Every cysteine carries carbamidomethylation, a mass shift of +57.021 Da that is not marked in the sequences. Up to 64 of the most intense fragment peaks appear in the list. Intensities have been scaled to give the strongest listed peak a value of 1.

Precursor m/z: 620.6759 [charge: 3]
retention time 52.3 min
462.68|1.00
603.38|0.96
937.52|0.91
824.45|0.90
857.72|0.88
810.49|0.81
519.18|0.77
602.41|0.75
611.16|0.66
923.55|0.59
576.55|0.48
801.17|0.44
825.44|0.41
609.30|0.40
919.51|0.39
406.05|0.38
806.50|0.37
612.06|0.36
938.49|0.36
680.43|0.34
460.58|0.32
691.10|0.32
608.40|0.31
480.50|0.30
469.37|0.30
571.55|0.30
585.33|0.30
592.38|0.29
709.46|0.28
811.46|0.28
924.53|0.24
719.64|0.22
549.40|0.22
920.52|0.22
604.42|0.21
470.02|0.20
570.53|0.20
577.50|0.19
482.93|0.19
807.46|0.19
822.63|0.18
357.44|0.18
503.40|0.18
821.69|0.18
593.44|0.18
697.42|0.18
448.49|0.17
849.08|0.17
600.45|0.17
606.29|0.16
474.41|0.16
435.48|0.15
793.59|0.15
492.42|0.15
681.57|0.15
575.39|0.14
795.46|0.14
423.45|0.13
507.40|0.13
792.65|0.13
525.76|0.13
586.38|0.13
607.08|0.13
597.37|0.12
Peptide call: DLKPENLLLDTQGYIK, probability 99%
Molecular formula: C84H138N20O27
Monoisotopic mass: 1859.0040 Da
Matched intensity: 47%
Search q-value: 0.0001
From protein: cGMP-dependent protein kinase (CPKG1, Q695H0)
Taxon: Chlamydomonas reinhardtii
Neutral mass: 1859.006 Da
Order taken from the database: D1-N6
Annotation: b8++ 462.68, y8 937.52, y7 824.45, b15++ 857.72, b7 810.49, b9++ 519.18, b8 923.55, b10++ 576.55, b14++ 801.17, y7 isotope 825.44, y8 isotope 938.49, b12++ 691.10, y5 608.40, y8++ 469.37, y6 709.46, b7 isotope 811.46, b8 isotope 924.53, b13++ 719.64, b6 697.42, y9++ 525.76

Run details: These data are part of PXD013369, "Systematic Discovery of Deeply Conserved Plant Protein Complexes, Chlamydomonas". Taxonomy: Chlamydomonas reinhardtii. Recorded for this sample: run type: fraction series; material: whole cells; fraction: 50. The protease used was trypsin. Fragmentation used: CID. MS2 resolution: low (0.5 m/z tolerance).